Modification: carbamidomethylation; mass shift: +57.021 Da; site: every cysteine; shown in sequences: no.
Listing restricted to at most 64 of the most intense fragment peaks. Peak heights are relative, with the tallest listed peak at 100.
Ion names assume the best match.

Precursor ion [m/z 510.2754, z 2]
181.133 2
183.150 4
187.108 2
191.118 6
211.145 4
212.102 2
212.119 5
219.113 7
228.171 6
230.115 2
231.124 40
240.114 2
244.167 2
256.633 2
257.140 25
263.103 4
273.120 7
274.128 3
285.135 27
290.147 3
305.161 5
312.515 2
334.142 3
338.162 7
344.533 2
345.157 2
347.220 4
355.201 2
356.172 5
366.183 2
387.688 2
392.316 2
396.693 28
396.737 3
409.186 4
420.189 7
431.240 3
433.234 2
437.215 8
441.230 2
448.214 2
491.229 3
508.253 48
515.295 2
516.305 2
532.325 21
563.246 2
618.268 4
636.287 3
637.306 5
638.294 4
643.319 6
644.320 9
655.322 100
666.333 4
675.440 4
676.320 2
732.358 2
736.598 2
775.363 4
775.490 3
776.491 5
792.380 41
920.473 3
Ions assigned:
m/z 191.118: internal FA-28
m/z 211.145: b2-17
m/z 219.113: internal FA
m/z 228.171: b2
m/z 257.140: internal HF-28
m/z 263.103: internal FD
m/z 273.120: y2-17
m/z 285.135: internal HF
m/z 290.147: y2
m/z 334.142: internal AFD
m/z 347.220: b3-18
m/z 356.172: internal HFA
m/z 366.183: internal FAF
m/z 387.688: y6-18(2+)
m/z 396.693: y6(2+)
m/z 420.189: y3-17
m/z 437.215: y3
m/z 491.229: y4-17
m/z 508.253: y4
m/z 637.306: y5-18
m/z 638.294: y5-17
m/z 655.322: y5
m/z 792.380: y6
m/z 920.473: y7
Interpretation: VKHFAFDR, 0.99
Chemical formula: C48H70N14O11; Calculated mass: 1018.5348 Da; Mass error: +1.4 ppm; Matched intensity: 66%; Bond coverage: 6 of 7; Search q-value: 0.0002; Residues whose order the peaks leave open: D7-R8

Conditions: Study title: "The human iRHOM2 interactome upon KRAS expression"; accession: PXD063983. The biological source of the sample is Homo sapiens. The sample: material: cells (anti-HA immunoprecipitate); genotype: HA-iRhom2 wild type; treatment: KRAS G12V expression; medium: DMEM high glucose with 10% FBS; extract: anti-HA pull-down, on-bead tryptic digest. enzyme=trypsin. The peptide ions were fragmented by HCD; the mass spectrometer was Q Exactive.